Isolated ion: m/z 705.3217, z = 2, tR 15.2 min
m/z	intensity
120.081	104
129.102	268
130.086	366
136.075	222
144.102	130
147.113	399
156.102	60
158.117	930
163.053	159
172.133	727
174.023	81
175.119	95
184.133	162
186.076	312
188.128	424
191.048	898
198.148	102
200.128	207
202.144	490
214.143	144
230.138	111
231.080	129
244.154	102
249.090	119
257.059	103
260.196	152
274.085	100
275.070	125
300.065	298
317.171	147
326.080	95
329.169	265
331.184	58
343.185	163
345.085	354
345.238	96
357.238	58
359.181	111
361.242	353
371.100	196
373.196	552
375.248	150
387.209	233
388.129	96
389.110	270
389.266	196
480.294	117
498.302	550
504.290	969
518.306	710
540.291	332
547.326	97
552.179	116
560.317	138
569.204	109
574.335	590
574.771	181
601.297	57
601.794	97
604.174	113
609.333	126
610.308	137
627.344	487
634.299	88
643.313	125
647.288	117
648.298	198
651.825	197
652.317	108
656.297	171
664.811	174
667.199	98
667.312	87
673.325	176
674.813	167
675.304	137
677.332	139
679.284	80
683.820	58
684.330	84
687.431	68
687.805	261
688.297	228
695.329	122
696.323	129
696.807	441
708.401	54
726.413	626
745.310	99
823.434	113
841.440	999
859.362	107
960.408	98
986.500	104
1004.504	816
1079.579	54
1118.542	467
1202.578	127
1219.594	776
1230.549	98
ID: [Carbamyl]-M[Oxidation]TNYDVEHTIK
Confidence: almost certain, 99%
Modified residues: carbamylation on the N-terminus and oxidation on M1
Chemical formula: C59H92N16O22S
Calculated mass: 1408.6293 Da
Precursor error: -0.3 ppm
Explained intensity: 40%
Bond coverage: 10 of 10
From protein: Annexin A6 (ANXA6, P08133)
Position in protein: 569-579
Measured neutral mass: 1408.629 Da
Order taken from the database: none
Annotated peaks: 841.440 y7, 191.048 b1, 1004.504 y8, 1219.594 y10, 726.413 y6, 498.302 y4, 627.344 y5, 1118.542 y9, 696.807 precursor-NH3++, 147.113 y1, 130.086 y1-NH3, 361.242 y3, 389.110 b3-NH3, 129.102 y1-H2O, 136.075 immonium Y, 673.325 precursor-CH4SO++, 163.053 a1, 260.196 y2, 609.333 y5-H2O, 480.294 y4-H2O, 552.179 b4-NH3, 823.434 y7-H2O, 569.204 b4, 986.500 y8-H2O, 274.085 b2-H2O, 667.199 b5-NH3, 388.129 b3-H2O, 601.297 y10-H2O++, 708.401 y6-H2O

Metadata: This sample is of Homo sapiens origin. Recorded for this sample: run type: fraction series; strain: HEK293; material: cells; fraction: 05. Protease for the digest: trypsin. Frag. method: HCD.